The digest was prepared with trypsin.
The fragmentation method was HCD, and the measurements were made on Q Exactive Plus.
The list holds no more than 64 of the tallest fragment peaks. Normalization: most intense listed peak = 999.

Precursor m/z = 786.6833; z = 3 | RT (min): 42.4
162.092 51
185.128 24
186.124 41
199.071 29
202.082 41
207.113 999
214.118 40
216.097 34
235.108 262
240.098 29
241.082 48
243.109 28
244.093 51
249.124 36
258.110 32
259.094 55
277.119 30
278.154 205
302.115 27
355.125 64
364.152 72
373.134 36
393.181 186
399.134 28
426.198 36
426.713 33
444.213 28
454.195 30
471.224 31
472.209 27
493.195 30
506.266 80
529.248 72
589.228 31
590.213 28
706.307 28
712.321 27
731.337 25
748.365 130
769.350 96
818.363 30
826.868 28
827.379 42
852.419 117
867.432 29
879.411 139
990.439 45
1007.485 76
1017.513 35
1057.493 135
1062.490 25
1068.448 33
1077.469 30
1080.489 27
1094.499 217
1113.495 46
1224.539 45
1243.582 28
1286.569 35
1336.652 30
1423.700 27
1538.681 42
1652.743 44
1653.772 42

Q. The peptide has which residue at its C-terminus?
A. Lysine, K.

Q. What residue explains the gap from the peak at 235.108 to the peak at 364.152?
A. Observed difference: 129.044. Matching residue: glutamate (E). Residue mass: 129.043.

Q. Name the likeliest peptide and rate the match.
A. SFEENVNDSK(gg)SQMNQIDMK (very high)

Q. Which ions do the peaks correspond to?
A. 186.12: internal-NV-CO, 207.11: a2+, 214.12: internal-NV, 216.10: internal-SQ, 235.11: b2+, 241.08: internal-EE-H2O, 243.11: internal-NQ, 244.09: internal-EN, 249.12: internal-FE-CO, 259.09: internal-EE, 277.12: internal-FE, 278.15: y2+, 355.13: internal-EEN-H2O, 364.15: b3+, 373.13: internal-EEN, 393.18: y3+, 471.22: internal-NQID, 472.21: internal-EENV, 493.20: b4+, 506.27: y4+, 589.23: b5-H2O+, 590.21: b5-NH3+, 706.31: b6+, 731.34: y6-NH3+, 748.37: y6+, 818.36: y13-NH3++, 826.87: y13++, 879.41: y7+, 990.44: y8-NH3+, 1077.47: y9-NH3+, 1094.50: y9+, 1336.65: y10+, 1538.68: y12+, 1652.74: y13+

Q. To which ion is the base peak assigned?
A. At m/z 207.113 the ion is a2+, which denotes the first 2 residues (SF), charge 1+, minus CO.

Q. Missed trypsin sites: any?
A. The peptide contains none.